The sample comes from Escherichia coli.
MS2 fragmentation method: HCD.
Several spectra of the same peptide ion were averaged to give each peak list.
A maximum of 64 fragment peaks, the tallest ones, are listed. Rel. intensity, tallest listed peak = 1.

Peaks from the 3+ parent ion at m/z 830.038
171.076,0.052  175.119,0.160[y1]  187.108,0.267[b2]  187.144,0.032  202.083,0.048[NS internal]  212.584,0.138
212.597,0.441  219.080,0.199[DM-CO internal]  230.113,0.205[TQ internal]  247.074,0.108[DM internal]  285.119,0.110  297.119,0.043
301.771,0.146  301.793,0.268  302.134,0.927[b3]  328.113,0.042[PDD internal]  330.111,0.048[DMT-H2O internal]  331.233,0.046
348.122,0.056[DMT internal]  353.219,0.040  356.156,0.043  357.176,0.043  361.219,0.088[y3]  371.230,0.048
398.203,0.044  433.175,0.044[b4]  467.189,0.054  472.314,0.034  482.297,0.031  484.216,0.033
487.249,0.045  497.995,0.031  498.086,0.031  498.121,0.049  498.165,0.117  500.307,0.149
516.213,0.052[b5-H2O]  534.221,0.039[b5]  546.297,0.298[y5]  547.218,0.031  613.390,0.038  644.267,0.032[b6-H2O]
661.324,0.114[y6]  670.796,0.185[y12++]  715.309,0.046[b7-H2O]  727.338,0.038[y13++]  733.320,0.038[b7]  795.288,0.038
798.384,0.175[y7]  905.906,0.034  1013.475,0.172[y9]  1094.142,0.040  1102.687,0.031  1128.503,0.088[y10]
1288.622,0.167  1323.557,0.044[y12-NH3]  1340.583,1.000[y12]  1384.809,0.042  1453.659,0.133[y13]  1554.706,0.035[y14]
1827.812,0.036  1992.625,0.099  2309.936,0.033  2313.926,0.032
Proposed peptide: SVDMTQANSTLPDDSQHDGQSVR
Confidence in the match: 99%
Formula: C98H158N32O42S
Calculated monoisotopic mass: 2487.0932 Da
Explained intensity: 63%
Protein: Outer membrane usher protein FimD (fimD, P30130)